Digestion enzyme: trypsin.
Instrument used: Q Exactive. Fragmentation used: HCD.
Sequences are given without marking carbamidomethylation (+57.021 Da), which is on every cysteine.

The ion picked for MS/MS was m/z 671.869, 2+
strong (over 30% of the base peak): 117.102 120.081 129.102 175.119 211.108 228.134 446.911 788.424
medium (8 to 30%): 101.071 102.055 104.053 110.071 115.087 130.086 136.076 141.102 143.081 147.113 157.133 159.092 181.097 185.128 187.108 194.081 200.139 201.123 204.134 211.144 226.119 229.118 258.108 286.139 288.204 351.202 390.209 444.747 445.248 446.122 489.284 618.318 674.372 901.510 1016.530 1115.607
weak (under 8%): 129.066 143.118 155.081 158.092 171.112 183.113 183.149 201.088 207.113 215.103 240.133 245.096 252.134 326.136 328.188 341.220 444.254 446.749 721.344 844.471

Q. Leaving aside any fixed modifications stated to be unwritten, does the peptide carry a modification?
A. No, none to report.

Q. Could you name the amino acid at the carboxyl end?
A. Arginine (R).

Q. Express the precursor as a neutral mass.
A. That works out to 1341.723 Da: (m/z − 1.00728) × 2.

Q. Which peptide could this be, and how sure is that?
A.
1) VQVDLGLEVGASR - 0.99

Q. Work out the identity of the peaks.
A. y1 (175.119), y4 (390.209), y5 (489.284), y6 (618.318), y8 (788.424), y9 (901.510), y10 (1016.530), y11 (1115.607), b2 (228.134), y1-NH3 (158.092), b2-NH3 (211.108), a2 (200.139), internal DLG (286.139), internal VDL (328.188), immonium Q (101.071), immonium E (102.055)

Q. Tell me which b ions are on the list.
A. b2.

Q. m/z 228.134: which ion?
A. m/z 228.134 is labelled b2, which refers to the first 2 residues (VQ), charge 1+.